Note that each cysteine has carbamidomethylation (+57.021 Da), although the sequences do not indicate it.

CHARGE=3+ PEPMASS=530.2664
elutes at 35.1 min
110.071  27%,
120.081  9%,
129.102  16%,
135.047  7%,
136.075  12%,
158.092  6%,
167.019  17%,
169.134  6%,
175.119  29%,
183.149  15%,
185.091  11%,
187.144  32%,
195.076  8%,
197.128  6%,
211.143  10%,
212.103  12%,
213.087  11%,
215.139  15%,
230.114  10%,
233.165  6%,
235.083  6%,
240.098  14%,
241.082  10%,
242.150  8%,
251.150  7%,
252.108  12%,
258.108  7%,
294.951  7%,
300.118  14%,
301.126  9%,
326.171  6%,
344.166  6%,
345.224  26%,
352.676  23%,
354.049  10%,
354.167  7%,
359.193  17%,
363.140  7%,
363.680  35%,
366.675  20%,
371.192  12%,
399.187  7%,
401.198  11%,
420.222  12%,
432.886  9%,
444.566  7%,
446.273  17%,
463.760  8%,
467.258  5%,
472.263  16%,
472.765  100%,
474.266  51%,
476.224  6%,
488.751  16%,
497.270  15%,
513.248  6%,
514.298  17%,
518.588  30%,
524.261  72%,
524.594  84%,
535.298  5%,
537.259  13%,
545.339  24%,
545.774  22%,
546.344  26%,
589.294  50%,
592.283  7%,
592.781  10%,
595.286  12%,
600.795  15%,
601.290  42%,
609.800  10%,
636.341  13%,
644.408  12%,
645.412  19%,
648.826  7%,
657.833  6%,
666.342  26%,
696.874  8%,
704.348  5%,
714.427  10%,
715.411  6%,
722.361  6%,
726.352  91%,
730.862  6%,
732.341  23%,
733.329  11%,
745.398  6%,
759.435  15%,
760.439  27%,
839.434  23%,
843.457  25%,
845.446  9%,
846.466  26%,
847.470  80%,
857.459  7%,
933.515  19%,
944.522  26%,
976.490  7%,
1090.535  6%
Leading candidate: QELQNHIHDEGLR, 0.99
Chemical formula: C66H105N23O23; Mass error: +1.3 ppm; Bond coverage: 11 of 12; Protein match: Cullin-2 (CUL2, Q13617); Organism: Homo sapiens
Peak assignments:
175.119  y1
345.224  y3
474.266  y4
589.294  y5
726.352  y6
363.680  y6 2+
839.434  y7
420.222  y7 2+
976.490  y8
488.751  y8 2+
1090.535  y9
545.774  y9 2+
609.800  y10 2+
666.342  y11 2+
444.566  y11 3+
730.862  y12 2+
258.108  b2
371.192  b3
158.092  y1-NH3
537.259  y9-NH3 2+
600.795  y10-H2O 2+
601.290  y10-NH3 2+
657.833  y11-NH3 2+
240.098  b2-H2O
241.082  b2-NH3
354.167  b3-NH3
595.286  b5-H2O
732.341  b6-H2O
733.329  b6-NH3
366.675  b6-H2O 2+
230.114  a2
524.261  precursor-H2O 3+
524.594  precursor-NH3 3+
242.150  int. LQ
251.150  int. HI
252.108  int. NH
110.071  H immonium

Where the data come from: This one is from Homo sapiens. The method of fragmentation was HCD.